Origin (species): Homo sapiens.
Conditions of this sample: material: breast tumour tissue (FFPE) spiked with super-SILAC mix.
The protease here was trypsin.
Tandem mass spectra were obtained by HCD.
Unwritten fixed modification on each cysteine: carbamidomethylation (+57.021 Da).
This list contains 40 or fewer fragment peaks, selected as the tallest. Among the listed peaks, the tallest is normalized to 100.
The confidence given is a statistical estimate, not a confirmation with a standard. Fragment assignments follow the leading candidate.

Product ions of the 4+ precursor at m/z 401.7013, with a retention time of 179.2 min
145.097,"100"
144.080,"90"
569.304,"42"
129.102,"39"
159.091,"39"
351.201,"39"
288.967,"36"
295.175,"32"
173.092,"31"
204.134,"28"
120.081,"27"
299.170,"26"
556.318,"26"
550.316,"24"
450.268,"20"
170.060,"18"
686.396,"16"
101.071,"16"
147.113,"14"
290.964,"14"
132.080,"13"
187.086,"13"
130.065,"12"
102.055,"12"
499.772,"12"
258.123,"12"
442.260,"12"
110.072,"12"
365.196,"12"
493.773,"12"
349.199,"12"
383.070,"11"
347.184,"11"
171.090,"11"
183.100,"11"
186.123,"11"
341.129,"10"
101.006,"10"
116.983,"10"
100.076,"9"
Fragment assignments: y1 +K 147.113, y2 +G 204.134, y3 +F 351.201, y4 +V 450.268, y6 +HV 686.396, y9 2+ +DGK 493.773, y10 2+ +L 550.316, y1-H2O 129.102, y2-H2O 186.123, imm. H 110.072, imm. F 120.081, imm. W 159.091
Proposed peptide: (carb)-CDWLDGKHVVFGK (confidence 99%)
PTMs: carbamylation on the N-terminus; Monoisotopic mass: 1602.7613 Da; Explained intensity: 31%; Neutral mass: 1602.776 Da; Residues whose order the peaks leave open: C1-W3, D5-K7, H8-V9